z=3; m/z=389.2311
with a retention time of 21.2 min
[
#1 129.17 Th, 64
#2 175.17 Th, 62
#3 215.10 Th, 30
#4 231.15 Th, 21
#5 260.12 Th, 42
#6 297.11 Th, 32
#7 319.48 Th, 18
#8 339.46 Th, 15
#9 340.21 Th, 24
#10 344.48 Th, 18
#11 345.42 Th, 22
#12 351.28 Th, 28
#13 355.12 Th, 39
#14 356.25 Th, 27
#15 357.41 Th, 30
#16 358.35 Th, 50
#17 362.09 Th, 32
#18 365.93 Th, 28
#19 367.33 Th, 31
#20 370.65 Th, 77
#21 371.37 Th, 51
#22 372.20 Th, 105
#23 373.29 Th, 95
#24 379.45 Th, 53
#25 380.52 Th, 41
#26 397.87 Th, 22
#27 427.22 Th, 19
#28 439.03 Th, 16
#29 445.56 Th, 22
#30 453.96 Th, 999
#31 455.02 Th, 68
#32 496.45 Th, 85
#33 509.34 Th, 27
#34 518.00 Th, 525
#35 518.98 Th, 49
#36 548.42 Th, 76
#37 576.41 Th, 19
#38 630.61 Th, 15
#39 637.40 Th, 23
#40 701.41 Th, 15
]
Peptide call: MKLRPLHDR
Match probability: 0.99
Formula: C50H88N18O12S; Calculated mass: 1164.6550 Da; Error: +14.1 ppm; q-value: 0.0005; Order not fixed by the main ion series: L3-R4, P5-D8
Explained peaks: {"175.17": "y1", "260.12": "b2", "453.96": "y7^2", "496.45": "b8^2", "518.00": "y8^2", "637.40": "y5"}

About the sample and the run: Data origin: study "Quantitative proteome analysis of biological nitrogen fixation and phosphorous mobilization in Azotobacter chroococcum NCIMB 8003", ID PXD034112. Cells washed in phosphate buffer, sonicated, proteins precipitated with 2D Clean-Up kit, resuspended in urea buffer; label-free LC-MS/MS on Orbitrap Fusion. The proteins had been digested by trypsin. Instrument: Orbitrap Fusion (fragmentation by CID). MS2 resolution: low (0.5 m/z tolerance).